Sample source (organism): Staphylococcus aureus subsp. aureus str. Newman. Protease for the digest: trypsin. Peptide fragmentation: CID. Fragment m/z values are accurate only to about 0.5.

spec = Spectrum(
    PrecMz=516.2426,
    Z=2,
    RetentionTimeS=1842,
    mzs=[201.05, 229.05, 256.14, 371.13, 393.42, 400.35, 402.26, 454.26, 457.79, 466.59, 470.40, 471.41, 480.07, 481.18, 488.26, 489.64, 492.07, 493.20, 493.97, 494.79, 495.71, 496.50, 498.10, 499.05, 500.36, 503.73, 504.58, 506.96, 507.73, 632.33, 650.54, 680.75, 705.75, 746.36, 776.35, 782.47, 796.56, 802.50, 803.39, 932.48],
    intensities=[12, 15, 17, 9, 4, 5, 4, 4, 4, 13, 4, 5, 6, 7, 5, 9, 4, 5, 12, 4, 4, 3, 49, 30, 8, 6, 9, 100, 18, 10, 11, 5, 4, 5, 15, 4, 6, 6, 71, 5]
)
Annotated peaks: 201.05 is a2, 229.05 is b2, 256.14 is y2, 371.13 is y3, 400.35 is b4, 402.26 is y7^2, 466.59 is y8^2, 500.36 is y4-18, 506.96 is prec-18^2, 632.33 is y5, 746.36 is y6, 776.35 is b7, 803.39 is y7, 932.48 is y8
Top candidate: VEGNNFDAR[+10.0083] (confidence 99%)
PTMs: a heavy SILAC label on R9 | Elemental formula: C36[13C]6H64N10[15N]4O16 | Monoisotopic mass: 1030.4707 Da | Precursor mass error: -0.1 ppm | Intensity explained: 56% | Bond coverage: 6 of 8 | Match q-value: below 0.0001 | Neutral mass: 1030.471 Da | Order not shown by the fragments: N5-F6, A8-R9